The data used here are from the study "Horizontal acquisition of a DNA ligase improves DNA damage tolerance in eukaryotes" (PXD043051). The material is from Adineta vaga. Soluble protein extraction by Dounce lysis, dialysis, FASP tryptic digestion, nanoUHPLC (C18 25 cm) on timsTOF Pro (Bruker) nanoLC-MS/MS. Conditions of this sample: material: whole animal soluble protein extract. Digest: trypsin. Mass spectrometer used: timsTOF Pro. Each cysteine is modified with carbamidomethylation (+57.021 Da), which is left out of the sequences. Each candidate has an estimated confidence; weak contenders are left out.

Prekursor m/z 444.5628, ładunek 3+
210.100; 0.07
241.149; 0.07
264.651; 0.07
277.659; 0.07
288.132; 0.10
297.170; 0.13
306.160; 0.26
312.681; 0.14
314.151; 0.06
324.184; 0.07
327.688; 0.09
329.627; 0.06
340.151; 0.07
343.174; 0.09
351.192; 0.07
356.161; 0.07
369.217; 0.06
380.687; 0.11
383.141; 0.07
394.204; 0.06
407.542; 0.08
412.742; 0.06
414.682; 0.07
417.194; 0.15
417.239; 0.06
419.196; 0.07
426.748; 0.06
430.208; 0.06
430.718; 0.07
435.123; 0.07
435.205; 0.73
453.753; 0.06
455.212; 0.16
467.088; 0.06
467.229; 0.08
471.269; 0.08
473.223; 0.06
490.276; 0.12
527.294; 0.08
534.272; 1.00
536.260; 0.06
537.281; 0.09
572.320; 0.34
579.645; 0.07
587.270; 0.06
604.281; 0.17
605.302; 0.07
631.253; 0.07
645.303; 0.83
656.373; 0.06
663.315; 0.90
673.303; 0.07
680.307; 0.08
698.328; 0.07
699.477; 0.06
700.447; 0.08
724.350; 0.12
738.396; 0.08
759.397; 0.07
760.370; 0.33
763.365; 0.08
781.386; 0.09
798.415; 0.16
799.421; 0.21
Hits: {"KKWEPEVEMR": "99%"}
Modifications: none; Explained intensity: 56%
Peak identities:
210.100; 0.07 unassigned
241.149; 0.07 unassigned
264.651; 0.07 unassigned
277.659; 0.07 b4-H2O++
288.132; 0.10 unassigned
297.170; 0.13 unassigned
306.160; 0.26 y2+
312.681; 0.14 unassigned
314.151; 0.06 unassigned
324.184; 0.07 unassigned
327.688; 0.09 unassigned
329.627; 0.06 unassigned
340.151; 0.07 unassigned
343.174; 0.09 unassigned
351.192; 0.07 unassigned
356.161; 0.07 unassigned
369.217; 0.06 unassigned
380.687; 0.11 y6++
383.141; 0.07 unassigned
394.204; 0.06 unassigned
407.542; 0.08 unassigned
412.742; 0.06 unassigned
414.682; 0.07 unassigned
417.194; 0.15 y3-H2O+
417.239; 0.06 unassigned
419.196; 0.07 unassigned
426.748; 0.06 unassigned
430.208; 0.06 unassigned
430.718; 0.07 unassigned
435.123; 0.07 unassigned
435.205; 0.73 y3+
453.753; 0.06 unassigned
455.212; 0.16 EPEV internal
467.088; 0.06 unassigned
467.229; 0.08 unassigned
471.269; 0.08 unassigned
473.223; 0.06 unassigned
490.276; 0.12 unassigned
527.294; 0.08 unassigned
534.272; 1.00 y4+
536.260; 0.06 unassigned
537.281; 0.09 unassigned
572.320; 0.34 b4+
579.645; 0.07 unassigned
587.270; 0.06 unassigned
604.281; 0.17 unassigned
605.302; 0.07 unassigned
631.253; 0.07 unassigned
645.303; 0.83 y5-H2O+
656.373; 0.06 unassigned
663.315; 0.90 y5+
673.303; 0.07 unassigned
680.307; 0.08 unassigned
698.328; 0.07 unassigned
699.477; 0.06 unassigned
700.447; 0.08 unassigned
724.350; 0.12 unassigned
738.396; 0.08 unassigned
759.397; 0.07 unassigned
760.370; 0.33 y6+
763.365; 0.08 unassigned
781.386; 0.09 b6-NH3+
798.415; 0.16 b6+
799.421; 0.21 unassigned